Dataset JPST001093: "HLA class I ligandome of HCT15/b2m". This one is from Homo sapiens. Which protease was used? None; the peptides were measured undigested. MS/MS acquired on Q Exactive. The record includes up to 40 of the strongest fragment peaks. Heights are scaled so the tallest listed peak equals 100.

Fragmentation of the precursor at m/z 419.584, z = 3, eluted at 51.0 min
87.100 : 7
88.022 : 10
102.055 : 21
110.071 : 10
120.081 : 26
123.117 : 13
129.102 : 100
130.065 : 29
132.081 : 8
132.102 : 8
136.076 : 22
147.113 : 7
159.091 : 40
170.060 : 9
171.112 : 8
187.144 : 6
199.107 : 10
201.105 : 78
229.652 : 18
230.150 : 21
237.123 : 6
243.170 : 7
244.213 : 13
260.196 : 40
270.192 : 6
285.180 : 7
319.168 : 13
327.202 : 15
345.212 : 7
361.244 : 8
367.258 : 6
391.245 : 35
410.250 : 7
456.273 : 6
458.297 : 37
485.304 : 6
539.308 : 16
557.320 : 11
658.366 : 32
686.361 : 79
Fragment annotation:
y_1 +I 132.102
y_2 +K 260.196
y_3 +T 361.244
y_4 +P 458.297
y_4^2+ 229.652
b_2 +RL 270.192
b_3 +W 456.273
b_4 +T 557.320
b_5 +E 686.361
y_2-NH3 243.170
b_4-H2O 539.308
a_5 658.366
internal PTK 327.202
E immonium 102.055
W immonium 159.091
Best hit: RLWTEIPTKI
Probability: 0.99
Alternative assignments: -
Modified residues: none; Formula: C59H97N15O15; Calculated monoisotopic mass: 1255.7289 Da; Explained intensity: 43%; Backbone bonds with an ion: 8 of 9; Protein match: Inositol 1,4,5-trisphosphate-gated calcium channel ITPR2 (ITPR2, Q14571); Residues: 802-811; Organism: Homo sapiens; Neutral mass: 1255.730 Da; Order not fixed by the main ion series: R1-L2